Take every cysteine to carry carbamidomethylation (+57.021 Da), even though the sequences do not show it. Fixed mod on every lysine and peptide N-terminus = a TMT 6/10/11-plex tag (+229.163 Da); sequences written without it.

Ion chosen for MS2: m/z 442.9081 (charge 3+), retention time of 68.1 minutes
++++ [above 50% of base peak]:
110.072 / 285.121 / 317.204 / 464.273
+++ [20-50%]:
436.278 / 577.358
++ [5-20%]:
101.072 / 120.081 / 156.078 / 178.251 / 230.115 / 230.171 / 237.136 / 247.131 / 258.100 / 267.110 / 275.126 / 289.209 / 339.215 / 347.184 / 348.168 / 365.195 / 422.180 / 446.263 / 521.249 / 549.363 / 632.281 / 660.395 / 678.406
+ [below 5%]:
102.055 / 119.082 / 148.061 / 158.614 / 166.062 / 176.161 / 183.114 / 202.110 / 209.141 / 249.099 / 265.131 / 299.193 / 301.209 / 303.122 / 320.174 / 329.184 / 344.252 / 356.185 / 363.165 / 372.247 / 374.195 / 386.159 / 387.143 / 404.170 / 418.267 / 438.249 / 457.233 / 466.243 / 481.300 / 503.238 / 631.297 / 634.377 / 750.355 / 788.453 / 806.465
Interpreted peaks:
148.061 y1 +Q(deam)
285.121 y2 +H
422.180 y3 +H
521.249 y4 +V
750.355 y6 +TQ
317.204 b1 +S
464.273 b2 +F
577.358 b3 +L
678.406 b4 +T
806.465 b5 +Q
267.110 y2-H2O
404.170 y3-H2O
503.238 y4-H2O
632.281 y5-NH3
446.263 b2-H2O
660.395 b4-H2O
788.453 b5-H2O
289.209 a1
436.278 a2
549.363 a3
209.141 int(VH-CO)
230.115 int(TQ)
237.136 int(VH)
247.131 int(HH-CO)
275.126 int(HH)
329.184 int(TQV)
365.195 int(QVH)
374.195 int(VHH)
466.243 int(TQVH)
101.072 immonium Q
110.072 immonium H
120.081 immonium F
230.171 tag ion
ID: SFLTQVHHQ(deam) (99%)
Molecular formula: C57[13C]4H92N15[15N]O17
Theoretical neutral mass: 1325.6931 Da
Precursor error: +7.1 ppm
Intensity explained: 83%
Bonds covered: 8 of 8
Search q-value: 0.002
Source protein: Glutamine amidotransferase of anthranilate synthase (Dhaf_4376, B8FVH9)
Location: 189-197
Stretches of unproven order: none

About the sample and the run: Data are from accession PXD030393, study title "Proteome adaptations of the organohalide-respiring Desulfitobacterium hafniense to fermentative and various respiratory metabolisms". Sample from Desulfitobacterium hafniense DCB-2. Conditions of this sample: strain: DCB-2; material: cells; extract: OFF-Gel peptide fraction; fraction: 08. The digesting enzyme was trypsin. The instrument in this experiment was Orbitrap Fusion Lumos; ions were fragmented by HCD.